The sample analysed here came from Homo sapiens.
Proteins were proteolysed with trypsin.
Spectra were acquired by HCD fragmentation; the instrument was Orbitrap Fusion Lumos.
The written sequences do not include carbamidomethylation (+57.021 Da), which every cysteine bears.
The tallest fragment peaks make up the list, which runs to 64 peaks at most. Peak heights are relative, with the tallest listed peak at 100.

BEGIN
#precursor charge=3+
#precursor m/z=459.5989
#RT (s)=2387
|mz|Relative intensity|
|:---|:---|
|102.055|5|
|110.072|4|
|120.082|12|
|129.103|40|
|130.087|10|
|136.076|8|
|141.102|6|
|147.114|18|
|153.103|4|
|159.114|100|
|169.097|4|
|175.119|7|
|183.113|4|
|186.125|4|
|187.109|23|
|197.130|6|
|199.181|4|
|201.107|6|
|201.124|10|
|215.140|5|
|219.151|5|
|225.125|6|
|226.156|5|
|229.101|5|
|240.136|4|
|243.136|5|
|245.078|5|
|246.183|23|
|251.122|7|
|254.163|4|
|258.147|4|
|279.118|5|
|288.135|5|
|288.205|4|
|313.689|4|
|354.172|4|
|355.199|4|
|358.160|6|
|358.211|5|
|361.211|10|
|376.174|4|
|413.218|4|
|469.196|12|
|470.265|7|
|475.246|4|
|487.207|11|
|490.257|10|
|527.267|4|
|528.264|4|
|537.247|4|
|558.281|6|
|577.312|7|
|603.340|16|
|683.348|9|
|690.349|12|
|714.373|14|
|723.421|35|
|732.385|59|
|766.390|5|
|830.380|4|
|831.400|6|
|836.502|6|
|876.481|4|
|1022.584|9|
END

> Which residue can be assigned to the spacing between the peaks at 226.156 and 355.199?
Here the gap is 129.043, a match for glutamate (E) with its residue mass of 129.043.

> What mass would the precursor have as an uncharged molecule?
1375.775 Da, calculated as (m/z − 1.00728) × 3.

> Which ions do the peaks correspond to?
m/z 102.055: imm. E
m/z 129.103: y1-H2O
m/z 130.087: y1-NH3
m/z 147.114: y1
m/z 169.097: b3-H2O^2
m/z 187.109: y3^2
m/z 226.156: b2
m/z 258.147: y2-H2O
m/z 313.689: y5^2
m/z 355.199: b3
m/z 470.265: y4
m/z 723.421: y6
m/z 836.502: y7
m/z 1022.584: y8

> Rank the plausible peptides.
  PKEWIPRPPEK [0.99]

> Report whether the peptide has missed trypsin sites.
1 found, after K2.